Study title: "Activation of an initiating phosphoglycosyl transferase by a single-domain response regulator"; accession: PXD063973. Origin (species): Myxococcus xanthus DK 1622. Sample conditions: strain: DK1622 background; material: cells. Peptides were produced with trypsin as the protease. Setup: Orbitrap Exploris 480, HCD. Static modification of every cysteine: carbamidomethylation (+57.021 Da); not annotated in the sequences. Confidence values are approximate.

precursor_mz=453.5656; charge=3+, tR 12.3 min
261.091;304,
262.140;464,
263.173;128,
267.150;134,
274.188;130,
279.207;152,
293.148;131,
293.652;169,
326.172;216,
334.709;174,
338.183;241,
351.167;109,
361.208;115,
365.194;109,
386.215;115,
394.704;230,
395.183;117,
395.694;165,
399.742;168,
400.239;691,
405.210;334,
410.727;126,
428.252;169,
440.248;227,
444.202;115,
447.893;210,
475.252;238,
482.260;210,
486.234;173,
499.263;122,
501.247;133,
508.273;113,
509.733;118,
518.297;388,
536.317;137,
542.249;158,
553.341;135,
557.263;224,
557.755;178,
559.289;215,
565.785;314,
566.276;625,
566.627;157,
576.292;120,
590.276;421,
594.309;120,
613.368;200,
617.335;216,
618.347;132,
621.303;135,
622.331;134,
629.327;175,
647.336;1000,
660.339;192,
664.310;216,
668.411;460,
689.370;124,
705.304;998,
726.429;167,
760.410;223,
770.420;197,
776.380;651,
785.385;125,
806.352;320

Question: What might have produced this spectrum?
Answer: VKPDLTDDNVDK
Match probability: 99%

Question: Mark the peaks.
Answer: 262.140 [y2], 326.172 [PDL internal], 361.208 [y3], 440.248 [b4], 447.893 [precursor-NH3³⁺], 475.252 [y4], 542.249 [PDLTD internal], 553.341 [b5], 557.263 [y10-H2O²⁺], 557.755 [y10-NH3²⁺], 590.276 [y5], 621.303 [y11-H2O²⁺], 705.304 [y6], 806.352 [y7]

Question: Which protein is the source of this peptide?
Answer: Small ribosomal subunit protein bS6 (rpsF, Q1D291), residues 19 to 30.

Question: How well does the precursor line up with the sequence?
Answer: Theory gives m/z 453.5648; the error is then +1.8 ppm.

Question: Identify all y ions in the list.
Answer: y2, y3, y4, y5, y6 and y7.

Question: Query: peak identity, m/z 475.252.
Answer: The m/z 475.252 peak is y4, meaning the last 4 residues (NVDK), charge 1+.